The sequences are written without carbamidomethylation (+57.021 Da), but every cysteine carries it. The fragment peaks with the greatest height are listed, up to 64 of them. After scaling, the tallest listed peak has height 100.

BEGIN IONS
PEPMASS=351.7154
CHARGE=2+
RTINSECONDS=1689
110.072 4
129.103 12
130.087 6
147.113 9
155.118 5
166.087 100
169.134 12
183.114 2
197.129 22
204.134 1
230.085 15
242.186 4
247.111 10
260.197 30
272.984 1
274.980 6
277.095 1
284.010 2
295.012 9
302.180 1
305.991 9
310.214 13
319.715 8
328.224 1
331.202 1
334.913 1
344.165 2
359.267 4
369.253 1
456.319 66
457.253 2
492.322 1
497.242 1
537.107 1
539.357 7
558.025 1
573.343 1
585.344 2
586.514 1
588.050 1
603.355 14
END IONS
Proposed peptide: VM(+15.99)PVLK
Conf.: 99%
Theoretical neutral mass: 701.4146 Da | Intensity explained: 48% | From protein: Beta-casein (CSN2, P05814) | Taxon: Homo sapiens | Neutral mass: 701.416 Da | Order not fixed by the main ion series: none
Assigned peaks: y1-H2O 129.103; y1-NH3 130.087; y1 147.113; b2-CH4SO 183.114; y2-H2O 242.186; b2 247.111; y2 260.197; y5++ 302.180; int. PVL 310.214; precursor-CH4SO++ 319.715; b3 344.165; y3 359.267; y4 456.319; b5-CH4SO 492.322; y5-CH4SO 539.357; y5 603.355

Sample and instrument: The sample comes from Homo sapiens. Cleavage enzyme: trypsin. Dissociation method: HCD.